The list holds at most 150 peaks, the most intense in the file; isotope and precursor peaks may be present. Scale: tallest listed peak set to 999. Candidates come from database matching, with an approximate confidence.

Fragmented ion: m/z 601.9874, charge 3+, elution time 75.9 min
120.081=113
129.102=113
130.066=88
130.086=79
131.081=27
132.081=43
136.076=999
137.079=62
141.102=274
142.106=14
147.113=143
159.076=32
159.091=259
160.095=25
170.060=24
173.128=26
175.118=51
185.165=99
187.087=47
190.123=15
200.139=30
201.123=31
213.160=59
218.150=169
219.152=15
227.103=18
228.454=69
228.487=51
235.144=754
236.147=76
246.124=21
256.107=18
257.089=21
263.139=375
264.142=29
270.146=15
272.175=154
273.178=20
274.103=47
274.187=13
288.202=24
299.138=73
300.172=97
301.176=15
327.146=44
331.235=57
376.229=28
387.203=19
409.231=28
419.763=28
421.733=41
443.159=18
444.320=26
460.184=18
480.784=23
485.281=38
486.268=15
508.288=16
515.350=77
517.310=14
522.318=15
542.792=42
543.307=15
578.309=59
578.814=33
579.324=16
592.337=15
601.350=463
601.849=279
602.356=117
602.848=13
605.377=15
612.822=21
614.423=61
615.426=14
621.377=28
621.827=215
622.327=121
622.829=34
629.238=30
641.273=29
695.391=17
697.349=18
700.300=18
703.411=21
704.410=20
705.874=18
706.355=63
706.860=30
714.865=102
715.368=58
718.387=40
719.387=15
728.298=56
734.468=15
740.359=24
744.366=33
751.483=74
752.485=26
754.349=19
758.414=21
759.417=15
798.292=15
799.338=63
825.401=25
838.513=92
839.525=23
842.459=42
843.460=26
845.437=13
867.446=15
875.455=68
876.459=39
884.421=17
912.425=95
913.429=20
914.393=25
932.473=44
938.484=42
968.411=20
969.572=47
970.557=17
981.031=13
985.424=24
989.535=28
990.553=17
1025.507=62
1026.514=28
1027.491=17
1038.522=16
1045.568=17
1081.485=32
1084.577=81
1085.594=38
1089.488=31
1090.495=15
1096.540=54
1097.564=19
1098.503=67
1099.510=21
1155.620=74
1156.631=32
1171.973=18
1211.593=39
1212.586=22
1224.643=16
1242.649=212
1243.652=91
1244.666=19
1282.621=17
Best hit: YVIWSADMSHVALLAK
Match confidence: 0.99
Competing matches: none in contention
PTMs: none | Precursor error: +0.8 ppm | Explained intensity: 59% | Cleavages seen: 14 of 15 | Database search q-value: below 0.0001 | Source protein: Coatomer subunit alpha (COPA, P53621) | Species: Homo sapiens | Measured neutral mass: 1802.940 Da | Residues whose order the peaks leave open: Y1-V2
Peak annotations:
y1 147.113
y2 218.150
y3 331.235
y4 444.320
y5 515.350
y6 614.423
y7 751.483
y8 838.513
y8++ 419.763
y9++ 485.281
y10 1084.577
y10++ 542.792
y11 1155.620
y11++ 578.309
y12 1242.649
y12++ 621.827
y13++ 714.865
b2 263.139
b3 376.229
y1-H2O 129.102
y1-NH3 130.086
y2-H2O 200.139
y2-NH3 201.123
y7-NH3 734.468
y12-H2O 1224.643
y12-H2O++ 612.822
y13-H2O++ 705.874
y13-NH3++ 706.355
a2 235.144
int(SA-CO) 131.081
int(SA) 159.076
int(VI-CO) 185.165
int(VI) 213.160
int(IW-CO) 272.175
int(SAD) 274.103
int(IW) 300.172
int(IWS) 387.203
int(WSAD) 460.184
int(VIWS) 486.268
immonium Y 136.076
immonium W 159.091
immonium Y M+1 137.079
immonium W M+1 160.095
y2 M+1 219.152
a2 M+1 236.147
b2 M+1 264.142
int(IW-CO) M+1 273.178
int(IW) M+1 301.176
y11++ M+1 578.814
y6 M+1 615.426
y12++ M+1 622.327
y12++ M+2 622.829
y13-NH3++ M+1 706.860
y13++ M+1 715.368
y7 M+1 752.485
y11 M+1 1156.631
y12 M+1 1243.652

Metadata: The sample derives from Homo sapiens. Experimental condition: strain: HEK-293T; material: nuclear extract; extract: mNeonGreen-Trap immunoprecipitation. Protease for the digest: trypsin. Instrument used: Orbitrap Exploris 480. Fragmentation used: HCD.